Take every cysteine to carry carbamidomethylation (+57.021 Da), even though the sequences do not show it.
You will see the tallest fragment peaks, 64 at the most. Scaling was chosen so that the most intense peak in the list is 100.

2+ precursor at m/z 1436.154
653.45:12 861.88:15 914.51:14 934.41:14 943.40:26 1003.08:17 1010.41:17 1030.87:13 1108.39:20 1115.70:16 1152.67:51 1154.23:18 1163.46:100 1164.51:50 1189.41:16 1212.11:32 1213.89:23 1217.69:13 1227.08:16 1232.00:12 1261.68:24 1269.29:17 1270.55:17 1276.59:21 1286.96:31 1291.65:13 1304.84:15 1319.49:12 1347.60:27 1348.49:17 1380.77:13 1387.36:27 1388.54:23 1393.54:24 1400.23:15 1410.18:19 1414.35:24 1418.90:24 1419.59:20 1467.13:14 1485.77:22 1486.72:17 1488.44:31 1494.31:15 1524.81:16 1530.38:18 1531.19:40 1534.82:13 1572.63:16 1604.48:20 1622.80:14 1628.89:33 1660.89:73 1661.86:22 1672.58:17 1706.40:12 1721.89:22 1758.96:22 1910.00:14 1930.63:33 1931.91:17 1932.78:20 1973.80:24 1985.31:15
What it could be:
- YWVTFDEPNDWAALGYSTSQNPPGR: 90%
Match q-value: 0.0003 | Protein: Beta-glucosidase (KP509_04G111300, A0A8T2V0L3) | Location: 222-246 | Precursor neutral mass: 2870.293 Da
Peak assignments:
653.45 12 ?
861.88 15 ?
914.51 14 ?
934.41 14 ?
943.40 26 y9
1003.08 17 ?
1010.41 17 a8
1030.87 13 ?
1108.39 20 ?
1115.70 16 ?
1152.67 51 y21-18^2+ or b9
1154.23 18 ?
1163.46 100 y11
1164.51 50 y11 isotope
1189.41 16 ?
1212.11 32 y22^2+
1213.89 23 ?
1217.69 13 ?
1227.08 16 ?
1232.00 12 ?
1261.68 24 y23^2+
1269.29 17 ?
1270.55 17 ?
1276.59 21 y12
1286.96 31 ?
1291.65 13 ?
1304.84 15 ?
1319.49 12 ?
1347.60 27 y13
1348.49 17 y13 isotope
1380.77 13 ?
1387.36 27 ?
1388.54 23 ?
1393.54 24 ?
1400.23 15 ?
1410.18 19 ?
1414.35 24 ?
1418.90 24 ?
1419.59 20 ?
1467.13 14 ?
1485.77 22 ?
1486.72 17 ?
1488.44 31 ?
1494.31 15 ?
1524.81 16 ?
1530.38 18 ?
1531.19 40 ?
1534.82 13 ?
1572.63 16 ?
1604.48 20 ?
1622.80 14 ?
1628.89 33 ?
1660.89 73 ?
1661.86 22 ?
1672.58 17 ?
1706.40 12 ?
1721.89 22 ?
1758.96 22 ?
1910.00 14 ?
1930.63 33 ?
1931.91 17 ?
1932.78 20 ?
1973.80 24 ?
1985.31 15 ?

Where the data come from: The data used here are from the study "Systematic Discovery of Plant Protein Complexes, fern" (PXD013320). Organism: Ceratopteris richardii. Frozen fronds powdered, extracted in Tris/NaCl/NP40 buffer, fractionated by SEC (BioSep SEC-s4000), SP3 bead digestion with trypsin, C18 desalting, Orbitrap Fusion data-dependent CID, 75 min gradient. The sample: run type: fraction series; material: frond extract; extract: native extract, size exclusion chromatography. The protease here was trypsin. These spectra were measured on Orbitrap Fusion. Fragment m/z values are accurate only to about 0.5.